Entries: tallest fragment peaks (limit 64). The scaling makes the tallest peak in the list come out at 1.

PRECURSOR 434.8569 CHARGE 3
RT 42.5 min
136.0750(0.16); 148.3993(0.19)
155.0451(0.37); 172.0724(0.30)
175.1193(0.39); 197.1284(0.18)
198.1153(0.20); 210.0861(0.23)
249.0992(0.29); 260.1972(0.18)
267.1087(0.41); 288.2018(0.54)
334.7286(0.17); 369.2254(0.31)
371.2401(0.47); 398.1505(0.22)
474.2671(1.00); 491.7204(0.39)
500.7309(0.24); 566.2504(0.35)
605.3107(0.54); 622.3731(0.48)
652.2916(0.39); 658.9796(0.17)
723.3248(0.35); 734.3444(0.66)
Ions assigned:
- 175.1193: y1
- 288.2018: y2
- 474.2671: y4
- 605.3107: y5
- 734.3444: y6
- 500.7309: y8++
- 566.2504: y9++
- 172.0724: b2
- 491.7204: y8-H2O++
- 155.0451: b2-NH3
- 249.0992: int(EH-H2O)
- 267.1087: int(EH)
- 398.1505: int(MEH)
Peptide: GNMEHEMGELR, very strong
Mods: none; Chemical formula: C51H83N17O19S2; Calculated mass: 1301.5493 Da; Precursor mass error: -0.3 ppm; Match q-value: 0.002; Protein's organism: Ramazzottius varieornatus

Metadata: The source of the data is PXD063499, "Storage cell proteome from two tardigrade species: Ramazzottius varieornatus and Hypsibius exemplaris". Species listed for the study: Ramazzottius varieornatus and Hypsibius exemplaris. Conditions of this sample: material: storage cells; treatment: starved 48 h. For digestion, trypsin was used. Mass spectrometer: Orbitrap Exploris 480. Fragmentation method: HCD.